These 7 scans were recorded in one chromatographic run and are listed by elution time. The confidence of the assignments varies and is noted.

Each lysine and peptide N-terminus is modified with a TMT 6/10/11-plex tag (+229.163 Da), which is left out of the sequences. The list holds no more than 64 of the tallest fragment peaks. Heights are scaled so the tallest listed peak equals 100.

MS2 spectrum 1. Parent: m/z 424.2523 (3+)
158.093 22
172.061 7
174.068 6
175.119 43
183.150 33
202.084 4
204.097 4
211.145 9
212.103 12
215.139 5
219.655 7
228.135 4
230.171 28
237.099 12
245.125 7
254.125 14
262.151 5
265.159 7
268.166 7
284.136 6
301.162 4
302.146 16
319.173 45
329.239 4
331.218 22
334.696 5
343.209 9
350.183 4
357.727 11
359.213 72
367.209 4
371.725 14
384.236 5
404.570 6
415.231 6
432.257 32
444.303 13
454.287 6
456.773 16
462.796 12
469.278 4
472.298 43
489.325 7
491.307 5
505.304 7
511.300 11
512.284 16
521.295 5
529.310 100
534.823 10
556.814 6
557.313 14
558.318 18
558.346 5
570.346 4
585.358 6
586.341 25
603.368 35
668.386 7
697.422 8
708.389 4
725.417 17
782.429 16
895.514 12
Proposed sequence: ELNRPIGSR
Reliability: 99%
Explained intensity: 74% | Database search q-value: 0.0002 | Measured neutral mass: 1269.735 Da
Assigned peaks: y(1)-NH3 (158.093) | y(1) (175.119) | internal PI-CO (183.150) | internal PI (211.145) | internal LN (228.135) | cleaved tag (230.171) | y(2)-NH3 (245.125) | y(2) (262.151) | y(5)²⁺ (265.159) | internal PIG (268.166) | y(3)-H2O (301.162) | y(3)-NH3 (302.146) | y(3) (319.173) | a(1) (331.218) | y(6)-NH3²⁺ (334.696) | y(6)²⁺ (343.209) | b(1) (359.213) | b(4)²⁺ (371.725) | internal LNR (384.236) | y(4)-NH3 (415.231) | y(4) (432.257) | a(2) (444.303) | b(2)-H2O (454.287) | y(8)²⁺ (456.773) | b(2) (472.298) | b(7)²⁺ (505.304) | y(5)-H2O (511.300) | y(5)-NH3 (512.284) | y(5) (529.310) | a(3) (558.346) | b(3) (586.341) | y(6)-NH3 (668.386) | b(4)-NH3 (725.417) | y(7)-NH3 (782.429) | y(8)-NH3 (895.514)

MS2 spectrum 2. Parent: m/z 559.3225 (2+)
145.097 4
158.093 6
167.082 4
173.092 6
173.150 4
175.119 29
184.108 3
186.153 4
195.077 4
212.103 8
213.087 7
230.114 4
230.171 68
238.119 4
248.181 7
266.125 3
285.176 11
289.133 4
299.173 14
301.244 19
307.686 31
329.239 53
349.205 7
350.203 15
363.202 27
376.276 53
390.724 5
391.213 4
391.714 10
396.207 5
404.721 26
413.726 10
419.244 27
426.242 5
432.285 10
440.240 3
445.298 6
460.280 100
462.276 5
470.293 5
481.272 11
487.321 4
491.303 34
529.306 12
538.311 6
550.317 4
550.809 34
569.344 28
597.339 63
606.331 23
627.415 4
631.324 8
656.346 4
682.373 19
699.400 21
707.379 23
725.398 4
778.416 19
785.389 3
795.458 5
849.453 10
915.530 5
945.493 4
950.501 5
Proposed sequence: not identified
Measured neutral mass: 1116.630 Da
Some peaks fit a peptide that may have been co-isolated: VMHQTAATDDK/3 at m/z 558.97, with y(1) (376.276) | b(2) (460.280) | y(2) (491.303) | b(3) (597.339) | y(3) (606.331) | y(4) (707.379) | b(4) (725.398) | y(5) (778.416) | y(6) (849.453) | y(7) (950.501)

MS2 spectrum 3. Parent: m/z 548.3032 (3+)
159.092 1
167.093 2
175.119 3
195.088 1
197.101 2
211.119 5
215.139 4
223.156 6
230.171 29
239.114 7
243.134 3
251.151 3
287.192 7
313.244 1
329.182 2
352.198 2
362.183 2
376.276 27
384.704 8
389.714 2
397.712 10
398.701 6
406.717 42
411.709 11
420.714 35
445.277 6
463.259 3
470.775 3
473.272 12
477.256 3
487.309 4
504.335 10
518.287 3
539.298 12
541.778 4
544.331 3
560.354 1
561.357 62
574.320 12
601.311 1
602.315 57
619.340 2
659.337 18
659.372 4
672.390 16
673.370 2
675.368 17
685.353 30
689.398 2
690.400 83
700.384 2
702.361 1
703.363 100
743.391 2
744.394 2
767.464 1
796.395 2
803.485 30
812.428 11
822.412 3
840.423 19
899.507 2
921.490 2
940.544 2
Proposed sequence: GWETHIEGQK
Reliability: 99%
Explained intensity: 81% | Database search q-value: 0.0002 | Measured neutral mass: 1641.888 Da
Assigned peaks: immonium W (159.092) | internal TH-CO (211.119) | internal IE-CO (215.139) | internal HI-CO (223.156) | cleaved tag (230.171) | internal TH (239.114) | internal IE (243.134) | internal HI (251.151) | b(1) (287.192) | internal THI (352.198) | y(1) (376.276) | b(5)-H2O²⁺ (411.709) | b(5)²⁺ (420.714) | a(2) (445.277) | y(6)²⁺ (470.775) | b(2) (473.272) | b(6)²⁺ (477.256) | y(2)-NH3 (487.309) | y(2) (504.335) | b(7)²⁺ (541.778) | y(3)-NH3 (544.331) | y(3) (561.357) | a(3) (574.320) | b(3) (602.315) | y(4)-H2O (672.390) | y(4)-NH3 (673.370) | a(4) (675.368) | b(4)-H2O (685.353) | y(4) (690.400) | b(4) (703.363) | y(5) (803.485) | a(5) (812.428) | b(5)-H2O (822.412) | b(5) (840.423) | y(6) (940.544)

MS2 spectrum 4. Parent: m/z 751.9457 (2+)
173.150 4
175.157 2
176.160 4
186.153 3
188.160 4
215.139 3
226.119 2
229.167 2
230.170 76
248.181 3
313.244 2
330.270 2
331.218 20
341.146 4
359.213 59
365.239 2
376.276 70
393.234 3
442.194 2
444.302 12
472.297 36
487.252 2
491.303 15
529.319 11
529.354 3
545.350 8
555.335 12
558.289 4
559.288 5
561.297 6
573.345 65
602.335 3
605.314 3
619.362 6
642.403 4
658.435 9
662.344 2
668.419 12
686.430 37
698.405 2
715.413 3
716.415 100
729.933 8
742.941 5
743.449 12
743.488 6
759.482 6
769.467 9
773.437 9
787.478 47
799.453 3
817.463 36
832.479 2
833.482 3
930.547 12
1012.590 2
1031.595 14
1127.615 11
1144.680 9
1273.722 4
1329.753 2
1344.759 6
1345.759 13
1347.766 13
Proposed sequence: ELTITPQDK
Reliability: 99%
Explained intensity: 83% | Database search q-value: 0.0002 | Measured neutral mass: 1501.877 Da
Assigned peaks: internal LT (215.139) | internal PQ (226.119) | cleaved tag (230.170) | a(1) (331.218) | internal PQD (341.146) | b(1) (359.213) | y(1) (376.276) | internal TPQD (442.194) | a(2) (444.302) | b(2) (472.297) | y(2) (491.303) | a(3) (545.350) | b(3)-H2O (555.335) | b(3) (573.345) | y(3)-NH3 (602.335) | y(3) (619.362) | a(4) (658.435) | b(4)-H2O (668.419) | b(4) (686.430) | y(4)-H2O (698.405) | y(4) (716.415) | p-H2O²⁺ (742.941) | a(5) (759.482) | b(5)-H2O (769.467) | b(5) (787.478) | y(5)-H2O (799.453) | y(5) (817.463) | y(6) (930.547) | b(7) (1012.590) | y(7) (1031.595) | b(8) (1127.615) | y(8) (1144.680)

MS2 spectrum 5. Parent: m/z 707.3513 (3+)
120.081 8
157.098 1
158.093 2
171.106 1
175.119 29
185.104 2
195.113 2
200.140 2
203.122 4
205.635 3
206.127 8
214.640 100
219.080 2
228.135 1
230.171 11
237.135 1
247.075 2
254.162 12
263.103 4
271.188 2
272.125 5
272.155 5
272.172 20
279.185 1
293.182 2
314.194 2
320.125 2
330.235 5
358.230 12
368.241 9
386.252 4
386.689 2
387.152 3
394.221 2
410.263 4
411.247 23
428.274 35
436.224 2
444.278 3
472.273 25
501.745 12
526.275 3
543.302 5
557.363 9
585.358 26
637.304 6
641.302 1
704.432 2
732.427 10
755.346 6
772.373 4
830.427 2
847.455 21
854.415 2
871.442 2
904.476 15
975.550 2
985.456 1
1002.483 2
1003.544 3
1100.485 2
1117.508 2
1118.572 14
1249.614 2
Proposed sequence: QNLFDGVDMVNDDPRR
Reliability: 99%
Explained intensity: 90% | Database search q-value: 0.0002 | Measured neutral mass: 2119.032 Da
Assigned peaks: immonium F (120.081) | internal GV (157.098) | y(1)-NH3 (158.093) | y(1) (175.119) | internal NL-CO (200.140) | y(3)-NH3²⁺ (206.127) | y(3)²⁺ (214.640) | internal DM-CO (219.080) | internal NL (228.135) | cleaved tag (230.171) | internal DM (247.075) | internal PR (254.162) | internal FD (263.103) | internal DGV (272.125) | y(4)²⁺ (272.155) | y(2)-NH3 (314.194) | internal FDG (320.125) | a(1) (330.235) | b(1) (358.230) | y(6)²⁺ (386.689) | internal DGVD (387.152) | y(3)-H2O (410.263) | y(3)-NH3 (411.247) | y(3) (428.274) | y(7)²⁺ (436.224) | a(2) (444.278) | b(2) (472.273) | y(8)²⁺ (501.745) | y(4)-NH3 (526.275) | y(4) (543.302) | a(3) (557.363) | b(3) (585.358) | y(11)²⁺ (637.304) | y(5)-NH3 (641.302) | a(4) (704.432) | b(4) (732.427) | y(6)-NH3 (755.346) | y(6) (772.373) | b(5)-NH3 (830.427) | b(5) (847.455) | y(7)-NH3 (854.415) | y(7) (871.442) | b(6) (904.476) | a(7) (975.550) | y(8)-NH3 (985.456) | y(8) (1002.483) | b(7) (1003.544) | y(9)-NH3 (1100.485) | y(9) (1117.508) | b(8) (1118.572) | b(9) (1249.614)

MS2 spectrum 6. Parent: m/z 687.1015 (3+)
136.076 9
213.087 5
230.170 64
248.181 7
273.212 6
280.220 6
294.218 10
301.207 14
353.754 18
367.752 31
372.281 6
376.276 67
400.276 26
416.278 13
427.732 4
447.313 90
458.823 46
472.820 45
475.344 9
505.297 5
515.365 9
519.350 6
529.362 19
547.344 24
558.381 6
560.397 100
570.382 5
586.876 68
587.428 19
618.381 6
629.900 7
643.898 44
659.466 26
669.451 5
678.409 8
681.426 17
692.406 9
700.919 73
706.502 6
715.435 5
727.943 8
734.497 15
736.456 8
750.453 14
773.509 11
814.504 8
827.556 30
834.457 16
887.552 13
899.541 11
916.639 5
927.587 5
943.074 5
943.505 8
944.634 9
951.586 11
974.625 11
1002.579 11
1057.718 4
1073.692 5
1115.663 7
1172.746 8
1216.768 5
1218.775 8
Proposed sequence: MKILEVQLQAAK
Reliability: 55%
Lower-ranked matches: other (45%)
Measured neutral mass: 2058.283 Da
Assigned peaks: cleaved tag (230.170) | y(1) (376.276) | b(3)²⁺ (416.278) | y(2) (447.313) | b(4)²⁺ (472.820) | b(6)²⁺ (586.876) | p-NH3³⁺ (681.426) | y(6) (887.552) | a(4) (916.639) | b(4) (944.634) | y(8) (1115.663) | b(6) (1172.746)

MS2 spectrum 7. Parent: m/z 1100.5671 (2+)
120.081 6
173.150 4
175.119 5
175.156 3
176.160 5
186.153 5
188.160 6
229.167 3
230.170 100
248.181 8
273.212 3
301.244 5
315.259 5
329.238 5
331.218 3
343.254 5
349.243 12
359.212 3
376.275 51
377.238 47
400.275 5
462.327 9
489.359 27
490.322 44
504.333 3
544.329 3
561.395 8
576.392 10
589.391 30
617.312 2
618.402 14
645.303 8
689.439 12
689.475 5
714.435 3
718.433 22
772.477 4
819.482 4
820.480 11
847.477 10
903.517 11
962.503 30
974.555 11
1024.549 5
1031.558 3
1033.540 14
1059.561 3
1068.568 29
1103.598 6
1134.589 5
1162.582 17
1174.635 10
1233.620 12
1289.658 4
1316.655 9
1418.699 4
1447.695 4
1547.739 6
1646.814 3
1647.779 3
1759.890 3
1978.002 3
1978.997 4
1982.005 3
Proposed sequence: FLVEEDAEAM[+15.9949]MAELK
Reliability: 98%
Explained intensity: 82% | Measured neutral mass: 2199.120 Da
Assigned peaks: immonium F (120.081) | cleaved tag (230.170) | a(1) (349.243) | y(1) (376.275) | b(1) (377.238) | a(2) (462.327) | y(2) (489.359) | b(2) (490.322) | a(3) (561.395) | b(3) (589.391) | y(3) (618.402) | y(4) (689.439) | b(4) (718.433) | a(5) (819.482) | y(5) (820.480) | b(5) (847.477) | y(6)-CH4SO (903.517) | b(6) (962.503) | y(7)-CH4SO (974.555) | b(7) (1033.540) | p-CH4SO²⁺ (1068.568) | y(8)-CH4SO (1103.598) | a(8) (1134.589) | b(8) (1162.582) | y(9)-CH4SO (1174.635) | b(9) (1233.620) | y(10)-CH4SO (1289.658) | b(10)-CH4SO (1316.655) | y(11)-CH4SO (1418.699) | b(11)-CH4SO (1447.695) | y(12)-CH4SO (1547.739) | y(13)-CH4SO (1646.814) | b(13)-CH4SO (1647.779) | y(14)-CH4SO (1759.890)

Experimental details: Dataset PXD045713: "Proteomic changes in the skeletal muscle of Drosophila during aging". Species sampled: Drosophila melanogaster. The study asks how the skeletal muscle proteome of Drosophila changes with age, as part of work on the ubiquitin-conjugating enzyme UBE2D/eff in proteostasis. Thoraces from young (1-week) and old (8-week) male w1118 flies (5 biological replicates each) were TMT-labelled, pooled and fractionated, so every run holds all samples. Proteins were cut into peptides with trypsin. The peptide ions were fragmented by HCD; the mass spectrometer was Orbitrap Fusion.